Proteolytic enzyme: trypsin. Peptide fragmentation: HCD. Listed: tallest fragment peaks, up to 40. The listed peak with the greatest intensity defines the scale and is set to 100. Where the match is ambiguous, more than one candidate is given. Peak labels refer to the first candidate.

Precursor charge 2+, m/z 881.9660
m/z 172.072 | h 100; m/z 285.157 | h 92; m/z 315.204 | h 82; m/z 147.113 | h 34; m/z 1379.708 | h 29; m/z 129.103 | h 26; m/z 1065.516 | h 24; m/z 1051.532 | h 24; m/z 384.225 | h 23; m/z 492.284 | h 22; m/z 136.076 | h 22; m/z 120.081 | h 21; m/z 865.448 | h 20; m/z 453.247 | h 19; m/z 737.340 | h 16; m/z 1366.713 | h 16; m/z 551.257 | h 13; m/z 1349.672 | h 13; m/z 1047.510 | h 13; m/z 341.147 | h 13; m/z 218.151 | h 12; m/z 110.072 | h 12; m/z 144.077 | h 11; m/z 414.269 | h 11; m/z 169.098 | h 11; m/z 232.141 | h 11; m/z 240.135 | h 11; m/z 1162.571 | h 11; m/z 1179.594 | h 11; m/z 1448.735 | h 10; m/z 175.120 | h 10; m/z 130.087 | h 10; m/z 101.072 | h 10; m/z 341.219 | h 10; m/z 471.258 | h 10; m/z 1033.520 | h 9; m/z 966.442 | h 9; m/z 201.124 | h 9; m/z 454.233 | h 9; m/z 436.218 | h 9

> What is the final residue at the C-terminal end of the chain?
Lysine, symbol K.

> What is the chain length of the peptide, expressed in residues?
15 residues.

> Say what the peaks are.
101.072 = Q immonium | 110.072 = H immonium | 129.103 = y1-H2O | 130.087 = y1-NH3 | 144.077 = a1 | 147.113 = y1 | 169.098 = int PA | 172.072 = b1 | 201.124 = y2-NH3 | 218.151 = y2 | 285.157 = b2 | 315.204 = y3 | 384.225 = b3 | 414.269 = y4 | 453.247 = b4-H2O | 454.233 = b4-NH3 | 471.258 = b4 | 865.448 = y8 | 1033.520 = y9-H2O | 1051.532 = y9 | 1162.571 = y10-NH3 | 1179.594 = y10 | 1349.672 = b11 | 1379.708 = y12 | 1448.735 = b12

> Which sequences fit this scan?
- [Carbamyl]-QLVSLQWGHQEVPAK (99%)

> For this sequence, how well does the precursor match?
Error in ppm: +0.7 (calculated m/z 881.9654).

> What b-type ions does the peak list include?
b1, b2, b3, b4, b11 and b12.

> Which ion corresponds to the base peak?
The peak at m/z 172.072 comes from b1, that is, the first residue (Q), charge 1+.